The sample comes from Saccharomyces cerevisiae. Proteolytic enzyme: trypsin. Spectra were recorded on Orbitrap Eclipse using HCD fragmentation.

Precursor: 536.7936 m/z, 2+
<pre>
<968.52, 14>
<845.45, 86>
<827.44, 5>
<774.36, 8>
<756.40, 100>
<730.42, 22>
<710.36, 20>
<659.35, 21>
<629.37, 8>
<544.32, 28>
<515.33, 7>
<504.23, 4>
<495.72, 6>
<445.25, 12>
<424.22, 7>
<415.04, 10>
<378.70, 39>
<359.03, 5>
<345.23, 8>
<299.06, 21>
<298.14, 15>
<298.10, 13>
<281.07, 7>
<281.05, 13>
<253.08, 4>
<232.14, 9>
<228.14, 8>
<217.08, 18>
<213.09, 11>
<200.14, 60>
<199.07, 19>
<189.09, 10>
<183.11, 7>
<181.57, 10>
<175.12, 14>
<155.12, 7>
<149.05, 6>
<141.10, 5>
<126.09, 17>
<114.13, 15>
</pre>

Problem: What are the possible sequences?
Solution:
  NIDTNK(ac)IGR | near certain, 99%

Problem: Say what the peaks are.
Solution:
126.09	Imm-K(ac)-NH3
175.12	y1
200.14	a2
228.14	b2
232.14	y2
345.23	y3
515.33	y4
629.37	y5
730.42	y6
827.44	y7-H2O
845.45	y7

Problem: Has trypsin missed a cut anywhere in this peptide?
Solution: There are none.

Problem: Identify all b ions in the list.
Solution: b2.

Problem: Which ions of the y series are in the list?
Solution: y1, y2, y3, y4, y5, y6 and y7.

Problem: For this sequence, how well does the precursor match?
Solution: The calculated value is m/z 536.7909, and the resulting error is +5.0 ppm.